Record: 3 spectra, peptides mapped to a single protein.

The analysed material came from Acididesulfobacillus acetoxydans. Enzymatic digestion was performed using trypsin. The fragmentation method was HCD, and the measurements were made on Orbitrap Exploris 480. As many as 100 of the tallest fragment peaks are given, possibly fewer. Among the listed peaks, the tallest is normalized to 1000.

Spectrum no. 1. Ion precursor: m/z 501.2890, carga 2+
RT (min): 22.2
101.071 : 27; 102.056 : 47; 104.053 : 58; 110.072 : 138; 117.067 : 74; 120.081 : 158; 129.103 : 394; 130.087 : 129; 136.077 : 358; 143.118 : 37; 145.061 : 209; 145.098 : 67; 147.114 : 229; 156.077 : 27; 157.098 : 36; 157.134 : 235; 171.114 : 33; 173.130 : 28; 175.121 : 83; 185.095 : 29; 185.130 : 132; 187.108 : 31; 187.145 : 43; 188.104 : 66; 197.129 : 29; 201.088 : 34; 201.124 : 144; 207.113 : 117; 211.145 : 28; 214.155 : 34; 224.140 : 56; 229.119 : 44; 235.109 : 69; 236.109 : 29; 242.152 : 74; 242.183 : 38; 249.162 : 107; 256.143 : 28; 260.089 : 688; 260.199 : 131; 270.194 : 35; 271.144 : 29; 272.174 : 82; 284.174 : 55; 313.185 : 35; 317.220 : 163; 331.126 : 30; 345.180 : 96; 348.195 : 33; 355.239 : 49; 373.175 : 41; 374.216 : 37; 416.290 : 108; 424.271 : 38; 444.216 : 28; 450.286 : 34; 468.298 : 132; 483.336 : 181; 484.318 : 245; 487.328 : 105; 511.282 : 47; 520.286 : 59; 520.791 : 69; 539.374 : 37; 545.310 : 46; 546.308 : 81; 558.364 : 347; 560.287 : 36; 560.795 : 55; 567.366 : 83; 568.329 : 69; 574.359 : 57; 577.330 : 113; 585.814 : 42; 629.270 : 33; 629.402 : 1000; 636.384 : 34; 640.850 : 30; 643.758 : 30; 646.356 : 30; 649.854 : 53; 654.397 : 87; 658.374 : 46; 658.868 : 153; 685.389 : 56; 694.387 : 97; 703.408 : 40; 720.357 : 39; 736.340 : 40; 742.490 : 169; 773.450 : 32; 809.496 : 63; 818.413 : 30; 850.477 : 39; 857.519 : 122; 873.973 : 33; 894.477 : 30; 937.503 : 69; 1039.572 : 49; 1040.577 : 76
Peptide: SGDIAAAVGLK [secure]
Peaks accounted for: 117.067 is a2; 129.103 is y1-H2O; 130.087 is y1-NH3; 145.061 is b2; 147.114 is y1; 242.152 is internal-AAV; 260.089 is b3; 260.199 is y2; 317.220 is y3; 345.180 is a4; 373.175 is b4; 416.290 is y4; 444.216 is b5; 487.328 is y5; 558.364 is y6; 629.402 is y7; 742.490 is y8; 857.519 is y9
Likely also present: RLPTVSFEDKLAK (3+, m/z 501.96): 270.194 is b2; 468.298 is b4; 567.366 is b5; 574.359 is y5; 654.397 is b6; 703.408 is y6; 850.477 is y7; 937.503 is y8

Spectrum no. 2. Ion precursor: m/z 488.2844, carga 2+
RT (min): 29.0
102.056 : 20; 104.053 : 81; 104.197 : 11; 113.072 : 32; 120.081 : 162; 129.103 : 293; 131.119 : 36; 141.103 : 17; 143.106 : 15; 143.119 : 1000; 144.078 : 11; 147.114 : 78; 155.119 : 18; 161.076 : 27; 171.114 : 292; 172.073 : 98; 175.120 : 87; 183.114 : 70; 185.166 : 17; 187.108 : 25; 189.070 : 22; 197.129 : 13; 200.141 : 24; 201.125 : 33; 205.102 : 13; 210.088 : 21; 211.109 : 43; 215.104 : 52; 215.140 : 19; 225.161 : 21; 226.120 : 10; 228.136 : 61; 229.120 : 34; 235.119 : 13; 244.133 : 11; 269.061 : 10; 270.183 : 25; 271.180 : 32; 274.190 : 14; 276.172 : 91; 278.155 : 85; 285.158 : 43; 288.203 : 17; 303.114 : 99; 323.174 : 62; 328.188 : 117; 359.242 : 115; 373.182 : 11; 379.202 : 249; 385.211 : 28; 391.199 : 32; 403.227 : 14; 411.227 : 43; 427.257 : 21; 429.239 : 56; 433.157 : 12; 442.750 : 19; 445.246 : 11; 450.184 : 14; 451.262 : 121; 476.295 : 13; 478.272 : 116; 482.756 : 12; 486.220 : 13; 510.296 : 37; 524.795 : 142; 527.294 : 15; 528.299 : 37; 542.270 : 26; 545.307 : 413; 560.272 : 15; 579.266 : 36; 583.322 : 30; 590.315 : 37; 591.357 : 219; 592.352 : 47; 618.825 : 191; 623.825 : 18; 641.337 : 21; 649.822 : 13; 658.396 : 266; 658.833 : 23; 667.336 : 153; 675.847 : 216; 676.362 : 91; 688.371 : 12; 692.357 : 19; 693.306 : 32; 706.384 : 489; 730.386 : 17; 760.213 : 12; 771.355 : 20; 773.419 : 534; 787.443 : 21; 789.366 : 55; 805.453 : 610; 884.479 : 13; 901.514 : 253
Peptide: GIVDLVTMK [secure]
Peaks accounted for: 104.053 is imm. M; 129.103 is y1-H2O; 143.119 is a2; 147.114 is y1; 171.114 is b2; 183.114 is internal-VT-H2O; 187.108 is internal-VD-CO; 201.125 is internal-VT; 215.104 is internal-VD; 229.120 is internal-DL; 270.183 is b3; 278.155 is y2; 328.188 is internal-IVD; 379.202 is y3; 385.211 is b4; 403.227 is y7²⁺; 427.257 is internal-VDLV; 429.239 is internal-DLVT; 451.262 is y8-NH3²⁺; 478.272 is y4; 591.357 is y5; 688.371 is y6-H2O; 706.384 is y6; 787.443 is y7-H2O; 805.453 is y7; 901.514 is y8-NH3
Likely also present: INGMFKDIGEALR (3+, m/z 488.60): 175.120 is y1; 228.136 is b2; 285.158 is b3; 288.203 is y2; 359.242 is y3; 545.307 is y5; 658.396 is y6; 773.419 is y7

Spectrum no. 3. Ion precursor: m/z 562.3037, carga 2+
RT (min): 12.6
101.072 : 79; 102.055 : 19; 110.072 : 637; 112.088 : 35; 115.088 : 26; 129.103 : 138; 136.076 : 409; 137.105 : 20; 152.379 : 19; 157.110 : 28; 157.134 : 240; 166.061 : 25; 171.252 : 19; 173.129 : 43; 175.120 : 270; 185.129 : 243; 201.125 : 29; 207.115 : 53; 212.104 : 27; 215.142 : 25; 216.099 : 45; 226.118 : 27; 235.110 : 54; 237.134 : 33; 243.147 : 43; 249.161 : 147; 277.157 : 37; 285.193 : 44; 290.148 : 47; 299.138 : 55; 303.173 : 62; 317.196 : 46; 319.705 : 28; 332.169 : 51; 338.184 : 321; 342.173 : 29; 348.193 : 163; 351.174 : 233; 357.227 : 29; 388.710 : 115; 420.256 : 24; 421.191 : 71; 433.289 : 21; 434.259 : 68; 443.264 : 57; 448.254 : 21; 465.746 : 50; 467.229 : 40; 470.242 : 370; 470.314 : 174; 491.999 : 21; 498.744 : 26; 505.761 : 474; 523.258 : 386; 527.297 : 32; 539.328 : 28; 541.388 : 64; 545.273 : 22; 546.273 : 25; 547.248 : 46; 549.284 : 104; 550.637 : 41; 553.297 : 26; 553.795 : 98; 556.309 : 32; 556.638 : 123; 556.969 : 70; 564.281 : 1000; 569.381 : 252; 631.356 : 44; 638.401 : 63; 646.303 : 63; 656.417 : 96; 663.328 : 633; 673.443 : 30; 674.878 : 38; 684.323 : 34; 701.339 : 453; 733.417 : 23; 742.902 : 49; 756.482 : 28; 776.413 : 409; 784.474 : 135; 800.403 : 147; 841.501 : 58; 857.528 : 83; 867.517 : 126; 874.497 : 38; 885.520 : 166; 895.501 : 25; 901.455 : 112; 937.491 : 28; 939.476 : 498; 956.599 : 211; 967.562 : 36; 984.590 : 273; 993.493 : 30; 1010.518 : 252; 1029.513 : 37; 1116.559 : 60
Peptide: IAYINKMDR [secure]
Peaks accounted for: 112.088 is imm. R-NH3; 136.076 is imm. Y; 157.110 is y1-H2O; 157.134 is a2; 175.120 is y1; 185.129 is b2; 290.148 is y2; 332.169 is y5²⁺; 348.193 is b3; 388.710 is y6²⁺; 421.191 is y3; 443.264 is b4-H2O; 470.242 is y7²⁺; 505.761 is y8²⁺; 549.284 is y4; 553.297 is precursor-H2O²⁺; 553.795 is precursor-NH3²⁺; 646.303 is y5-NH3; 663.328 is y5; 776.413 is y6; 939.476 is y7; 993.493 is y8-NH3; 1010.518 is y8
Likely also present: RTVLVSQTVHPEYR (3+, m/z 562.31): 338.184 is y2; 357.227 is b3; 467.229 is y3; 470.314 is b4; 564.281 is y4; 569.381 is b5; 656.417 is b6; 701.339 is y5; 784.474 is b7; 885.520 is b8; 901.455 is y7; 984.590 is b9; 1029.513 is y8

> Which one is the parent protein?
Elongation factor G (fusA, A0A8S0W1Y7).

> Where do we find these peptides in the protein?
IAYINKMDR (131-139), GIVDLVTMK (174-182), SGDIAAAVGLK (370-380).

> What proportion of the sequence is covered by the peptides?
Residues covered: 29; residues in the protein: 692; coverage: 4%.